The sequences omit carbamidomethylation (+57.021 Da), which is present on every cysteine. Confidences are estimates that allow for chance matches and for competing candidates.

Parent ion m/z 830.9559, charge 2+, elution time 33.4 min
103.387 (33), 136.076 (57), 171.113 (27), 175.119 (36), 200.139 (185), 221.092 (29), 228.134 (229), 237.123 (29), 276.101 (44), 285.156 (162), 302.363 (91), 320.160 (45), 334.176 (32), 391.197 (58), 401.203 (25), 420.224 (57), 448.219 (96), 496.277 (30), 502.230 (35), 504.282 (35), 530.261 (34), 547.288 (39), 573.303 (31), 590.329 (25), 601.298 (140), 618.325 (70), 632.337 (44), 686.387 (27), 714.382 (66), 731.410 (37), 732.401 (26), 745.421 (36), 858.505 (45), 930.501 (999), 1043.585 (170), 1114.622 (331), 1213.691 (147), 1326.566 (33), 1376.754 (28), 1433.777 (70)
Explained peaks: 136.076 -> imm Y, 171.113 -> internal-IG, 175.119 -> y1, 200.139 -> a2, 221.092 -> internal-GY, 228.134 -> b2, 285.156 -> b3, 320.160 -> internal-GYV, 334.176 -> internal-IGY, 391.197 -> internal-GYVA, 420.224 -> a4, 448.219 -> b4, 530.261 -> b5-17, 547.288 -> b5, 590.329 -> a6, 601.298 -> b6-17, 618.325 -> b6, 714.382 -> b7-17, 731.410 -> b7, 732.401 -> y8, 930.501 -> y10, 1043.585 -> y11, 1114.622 -> y12, 1213.691 -> y13, 1376.754 -> y14, 1433.777 -> y15
Possible sequences:
1. NIGYVALPTGSSGAVVR (confidence 0.99)
PTMs: none | Elemental formula: C73H121N21O23 | Theoretical neutral mass: 1659.8944 Da | Mass error: +1.7 ppm | Share of listed intensity explained: 86% | Bonds covered: 8 of 16 | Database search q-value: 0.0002 | Precursor neutral mass: 1659.897 Da | Residues whose order the peaks leave open: N1-I2, P8-T9, G10-V16

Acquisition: Sample: Legionella pneumophila. Protease used: trypsin. Tandem mass spectra were obtained on Q Exactive by means of HCD fragmentation.